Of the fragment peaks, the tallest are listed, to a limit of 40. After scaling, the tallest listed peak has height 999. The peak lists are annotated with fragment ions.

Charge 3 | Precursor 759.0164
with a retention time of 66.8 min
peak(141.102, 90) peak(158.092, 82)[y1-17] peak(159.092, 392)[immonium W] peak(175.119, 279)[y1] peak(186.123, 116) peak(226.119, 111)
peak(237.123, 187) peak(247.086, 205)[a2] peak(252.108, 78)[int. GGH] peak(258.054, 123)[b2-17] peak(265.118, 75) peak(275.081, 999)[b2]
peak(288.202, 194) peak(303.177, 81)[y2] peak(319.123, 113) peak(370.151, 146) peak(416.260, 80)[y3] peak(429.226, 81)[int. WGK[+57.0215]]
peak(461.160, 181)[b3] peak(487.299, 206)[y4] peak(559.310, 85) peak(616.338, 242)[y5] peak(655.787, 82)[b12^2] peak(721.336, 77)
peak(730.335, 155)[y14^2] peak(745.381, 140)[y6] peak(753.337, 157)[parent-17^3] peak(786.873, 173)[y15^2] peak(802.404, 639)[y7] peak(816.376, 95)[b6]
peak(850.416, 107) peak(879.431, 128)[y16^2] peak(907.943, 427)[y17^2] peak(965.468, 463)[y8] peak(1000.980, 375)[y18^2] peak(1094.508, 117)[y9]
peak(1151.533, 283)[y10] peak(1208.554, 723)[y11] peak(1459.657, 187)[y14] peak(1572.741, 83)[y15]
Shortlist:
- NC[+57.0215]WGK[+57.0215]IGGHGGEYGEEALQR (very likely)
Formula: C96H143N31O32S; Theoretical neutral mass: 2274.0236 Da; Error: +1.7 ppm

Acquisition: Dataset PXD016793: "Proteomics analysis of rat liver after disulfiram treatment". Sample species: Rattus norvegicus. The sample was digested using trypsin. MS2 spectra: HCD, acquired on Q Exactive.